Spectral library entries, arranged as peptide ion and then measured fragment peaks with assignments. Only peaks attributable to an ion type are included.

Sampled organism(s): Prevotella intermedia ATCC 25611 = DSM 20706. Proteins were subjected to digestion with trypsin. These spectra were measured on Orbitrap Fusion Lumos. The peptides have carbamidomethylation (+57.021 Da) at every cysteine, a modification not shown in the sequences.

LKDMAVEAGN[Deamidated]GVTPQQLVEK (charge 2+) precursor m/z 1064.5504
    [129.102]=42 y1-H2O
    [226.119]=32 internal PQ
    [242.187]=19 b2
    [247.075]=22 internal DM
    [258.145]=24 y2-H2O
    [318.112]=29 internal DMA
    [354.178]=55 internal PQQ
    [357.213]=28 b3
    [375.225]=18 y3
    [417.181]=24 internal DMAV
    [467.263]=31 internal PQQL
    [488.309]=16 y4
    [559.294]=15 b5
    [566.330]=26 internal PQQLV
    [658.363]=29 b6
    [841.479]=100 y7
    [858.437]=18 b8
    [942.524]=36 y8
    [1098.615]=83 y10
    [1213.637]=17 y11
    [1270.664]=59 y12
    [1287.624]=16 b13
    [1341.705]=29 y13
    [1453.725]=17 y14-NH3
    [1470.740]=25 y14
    [1569.795]=20 y15
P(correct): 0.98

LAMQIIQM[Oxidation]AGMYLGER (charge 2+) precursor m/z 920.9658
    [104.053]=17 immonium M
    [175.119]=46 y1
    [185.128]=35 b2
    [260.107]=82 internal AGM
    [316.169]=18 b3
    [331.143]=32 internal AMQ
    [355.233]=14 internal QII
    [361.184]=36 y3
    [373.191]=27 internal MQI
    [444.228]=78 b4
    [474.268]=16 y4
    [557.314]=21 b5
    [637.330]=22 y5
    [825.391]=51 y7
    [896.429]=55 y8
    [979.466]=44 y9-CH4SO
    [1043.465]=37 y9
    [1107.525]=95 y10-CH4SO
    [1171.523]=49 y10
    [1220.609]=100 y11-CH4SO
    [1284.612]=51 y11
    [1285.612]=52 y11 iso1
    [1333.693]=33 y12-CH4SO
    [1397.688]=21 y12
P(correct): 0.90

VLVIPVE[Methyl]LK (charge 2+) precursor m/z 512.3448
    [86.096]=22 immonium L/I
    [129.102]=1 y1-H2O
    [147.113]=2 y1
    [169.134]=2 internal PV-CO
    [185.165]=91 a2
    [197.129]=6 internal PV
    [213.160]=84 b2
    [260.197]=3 y2
    [300.192]=7 y5(2+)
    [310.213]=2 internal VIP
    [312.229]=24 b3
    [326.245]=2 internal LVI
    [340.187]=24 internal PVE[Methyl]
    [356.735]=1 y6(2+)
    [385.245]=6 y3-H2O
    [403.256]=11 y3
    [409.281]=1 internal VIPV
    [453.272]=14 internal IPVE[Methyl]
    [502.324]=3 y4
    [581.365]=2 y5-H2O
    [599.377]=100 y5
    [694.451]=1 y6-H2O
    [712.461]=33 y6
    [811.529]=49 y7
    [924.613]=7 y8
P(correct): 0.90

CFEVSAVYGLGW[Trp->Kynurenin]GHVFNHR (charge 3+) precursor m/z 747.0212
    [120.081]=10 immonium F
    [133.043]=12 a1
    [136.076]=12 immonium Y
    [159.077]=6 internal SA
    [175.119]=15 y1
    [240.135]=9 internal VSA-H2O
    [258.145]=16 internal VSA
    [277.118]=6 internal FE
    [280.112]=100 a2
    [308.107]=46 b2
    [312.178]=9 y2
    [387.188]=6 internal EVSA
    [419.139]=5 b3-H2O
    [426.222]=12 y3
    [437.149]=65 b3
    [508.221]=6 a4
    [536.218]=6 b4
    [557.272]=5 y9(2+)
    [573.289]=26 y4
    [642.323]=16 y11(2+)
    [672.357]=14 y5
    [723.854]=27 y12(2+)
    [764.883]=6 y13-NH3(2+)
    [773.388]=14 y13(2+)
    [808.907]=9 y14(2+)
    [809.412]=28 y6
    [843.420]=6 y15-H2O(2+)
    [843.916]=13 y15-NH3(2+)
    [852.423]=37 y15(2+)
    [866.436]=28 y7
    [893.451]=8 y16-NH3(2+)
    [901.956]=17 y16(2+)
    [957.470]=8 y17-H2O(2+)
    [957.971]=12 y17-NH3(2+)
    [966.476]=18 y17(2+)
    [1039.486]=7 y8-NH3
    [1056.508]=11 y8
    [1113.530]=45 y9
    [1226.613]=9 y10
    [1283.633]=36 y11
    [1429.674]=6 y12-NH3
    [1446.696]=22 y12
    [1545.760]=5 y13
P(correct): 0.90